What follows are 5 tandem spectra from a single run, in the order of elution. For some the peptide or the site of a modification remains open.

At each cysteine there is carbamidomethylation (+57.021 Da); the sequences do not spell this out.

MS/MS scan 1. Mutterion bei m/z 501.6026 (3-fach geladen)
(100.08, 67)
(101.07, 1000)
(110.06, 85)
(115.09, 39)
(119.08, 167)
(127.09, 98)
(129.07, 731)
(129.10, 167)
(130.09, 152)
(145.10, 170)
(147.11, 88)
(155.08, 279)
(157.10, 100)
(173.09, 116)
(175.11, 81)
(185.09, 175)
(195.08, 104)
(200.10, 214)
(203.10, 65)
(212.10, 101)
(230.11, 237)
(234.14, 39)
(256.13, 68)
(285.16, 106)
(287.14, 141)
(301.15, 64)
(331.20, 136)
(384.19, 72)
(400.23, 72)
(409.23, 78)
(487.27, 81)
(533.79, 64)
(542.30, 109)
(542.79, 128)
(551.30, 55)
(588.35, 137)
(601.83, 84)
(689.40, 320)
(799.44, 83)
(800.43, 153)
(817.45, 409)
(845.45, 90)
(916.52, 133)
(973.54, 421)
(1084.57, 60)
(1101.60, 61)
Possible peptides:
  GAATTQGVQTTRPSK (99%)
Explained peaks:
ion	m/z
y1	147.11
y2	234.14
y3	331.20
y5	588.35
y6	689.40
y7	817.45
y7(2+)	409.23
y8	916.52
y9	973.54
y9(2+)	487.27
y10	1101.60
y10(2+)	551.30
y11(2+)	601.83
b2	129.07
b3	200.10
b4	301.15
y1-18	129.10
y1-17	130.09
y3-18(2+)	157.10
y7-18	799.44
y7-17	800.43
y7-18(2+)	400.23
y10-17	1084.57
y10-18(2+)	542.30
y10-17(2+)	542.79
b5-18	384.19
a2	101.07
internal AT-28	145.10
internal AT-18	155.08
internal AT	173.09
internal TT-28	175.11
internal PS	185.09
internal TT	203.10
internal TQ-18	212.10
internal TQ	230.11
internal QGV	285.16
internal TQG	287.14

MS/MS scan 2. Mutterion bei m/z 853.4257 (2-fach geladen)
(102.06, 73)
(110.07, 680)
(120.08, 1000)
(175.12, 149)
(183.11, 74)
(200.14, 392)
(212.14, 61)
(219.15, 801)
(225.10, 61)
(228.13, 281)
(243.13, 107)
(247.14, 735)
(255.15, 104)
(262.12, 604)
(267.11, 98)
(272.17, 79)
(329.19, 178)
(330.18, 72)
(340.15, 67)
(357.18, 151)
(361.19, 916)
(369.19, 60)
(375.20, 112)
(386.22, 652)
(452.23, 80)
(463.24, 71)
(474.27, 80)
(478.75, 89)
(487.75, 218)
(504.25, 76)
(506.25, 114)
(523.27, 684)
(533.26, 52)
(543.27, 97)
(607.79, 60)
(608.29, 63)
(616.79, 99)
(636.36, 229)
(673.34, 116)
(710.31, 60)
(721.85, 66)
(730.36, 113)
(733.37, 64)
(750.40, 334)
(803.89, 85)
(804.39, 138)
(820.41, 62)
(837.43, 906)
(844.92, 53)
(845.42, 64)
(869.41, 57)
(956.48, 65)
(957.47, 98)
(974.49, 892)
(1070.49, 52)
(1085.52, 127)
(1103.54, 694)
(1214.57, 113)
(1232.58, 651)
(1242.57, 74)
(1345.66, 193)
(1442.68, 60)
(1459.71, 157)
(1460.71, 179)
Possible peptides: no peptide assigned

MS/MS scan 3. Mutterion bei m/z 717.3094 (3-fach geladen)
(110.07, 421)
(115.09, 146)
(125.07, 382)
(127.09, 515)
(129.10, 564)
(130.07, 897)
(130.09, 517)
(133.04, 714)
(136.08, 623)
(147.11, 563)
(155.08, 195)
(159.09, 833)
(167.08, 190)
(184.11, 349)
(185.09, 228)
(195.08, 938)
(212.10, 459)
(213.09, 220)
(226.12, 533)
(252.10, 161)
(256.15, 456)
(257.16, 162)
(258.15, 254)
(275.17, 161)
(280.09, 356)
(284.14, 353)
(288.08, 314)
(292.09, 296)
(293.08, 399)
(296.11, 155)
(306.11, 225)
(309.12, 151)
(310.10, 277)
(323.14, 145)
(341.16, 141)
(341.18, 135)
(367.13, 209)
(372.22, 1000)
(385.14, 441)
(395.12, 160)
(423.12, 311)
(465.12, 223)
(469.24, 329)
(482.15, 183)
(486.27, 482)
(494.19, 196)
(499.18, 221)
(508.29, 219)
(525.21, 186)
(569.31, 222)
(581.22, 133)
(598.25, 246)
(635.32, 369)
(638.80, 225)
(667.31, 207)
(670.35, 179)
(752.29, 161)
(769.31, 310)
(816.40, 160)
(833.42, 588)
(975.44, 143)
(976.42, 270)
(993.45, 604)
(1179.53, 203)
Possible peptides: no reliable match

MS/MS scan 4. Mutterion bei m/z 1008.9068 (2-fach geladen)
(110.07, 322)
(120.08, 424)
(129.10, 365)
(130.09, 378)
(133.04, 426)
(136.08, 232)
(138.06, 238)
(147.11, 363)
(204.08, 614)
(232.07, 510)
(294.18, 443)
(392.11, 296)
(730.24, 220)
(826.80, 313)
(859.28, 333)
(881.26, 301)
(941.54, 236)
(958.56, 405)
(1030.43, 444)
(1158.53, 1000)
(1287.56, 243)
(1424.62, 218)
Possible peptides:
  CACSNHEPYFGYSGAFK, carrying a sodium ion in place of a proton (+21.982 Da) at an undetermined site (90%)
Explained peaks:
ion	m/z
y1	147.11
y2	294.18
y11	1287.56
y12	1424.62
b2	232.07
b3	392.11
b6	730.24
b7	881.26
b14(2+)	826.80
y1-18	129.10
y1-17	130.09
a1	133.04
a2	204.08
imm. H	110.07
imm. F	120.08
imm. Y	136.08

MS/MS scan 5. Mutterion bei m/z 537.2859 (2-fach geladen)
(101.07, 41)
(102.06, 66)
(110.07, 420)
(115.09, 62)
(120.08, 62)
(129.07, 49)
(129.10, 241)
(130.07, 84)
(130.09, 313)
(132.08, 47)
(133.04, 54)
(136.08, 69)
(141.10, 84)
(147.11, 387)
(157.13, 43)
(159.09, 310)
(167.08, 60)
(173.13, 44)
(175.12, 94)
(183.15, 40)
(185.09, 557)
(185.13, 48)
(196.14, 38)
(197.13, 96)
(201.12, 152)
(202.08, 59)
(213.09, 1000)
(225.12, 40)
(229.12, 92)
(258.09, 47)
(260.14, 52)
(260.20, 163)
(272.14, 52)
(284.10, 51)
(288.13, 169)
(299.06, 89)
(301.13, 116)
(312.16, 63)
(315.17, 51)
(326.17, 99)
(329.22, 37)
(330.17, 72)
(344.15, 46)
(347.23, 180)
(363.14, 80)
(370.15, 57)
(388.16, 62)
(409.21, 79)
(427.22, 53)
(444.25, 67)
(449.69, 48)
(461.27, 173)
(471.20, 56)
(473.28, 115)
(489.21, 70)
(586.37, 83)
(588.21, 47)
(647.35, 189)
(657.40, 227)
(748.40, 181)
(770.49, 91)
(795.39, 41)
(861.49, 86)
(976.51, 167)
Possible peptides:
  PDLTWNSLK (99%)
Explained peaks:
ion	m/z
y1	147.11
y2	260.20
y3	347.23
y4	461.27
y5	647.35
y6	748.40
y7	861.49
y8	976.51
b2	213.09
b3	326.17
b4	427.22
y1-18	129.10
y1-17	130.09
y3-18	329.22
y4-17	444.25
b4-18	409.21
a2	185.09
internal SL-28	173.13
internal SL	201.12
internal NS	202.08
internal DL	229.12
internal TW-28	260.14
internal TW	288.13
internal WN	301.13
internal DLT-18	312.16
internal NSL	315.17
internal DLT	330.17
internal WNS-18	370.15
internal WNS	388.16
internal TWNS	489.21
imm. W	159.09

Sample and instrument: Source organism: Equus caballus. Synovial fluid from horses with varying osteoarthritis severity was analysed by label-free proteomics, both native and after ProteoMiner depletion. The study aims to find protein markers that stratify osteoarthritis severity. The sample: material: synovial fluid; extract: native (no depletion). Enzyme used for proteolysis: trypsin. MS used: Q Exactive.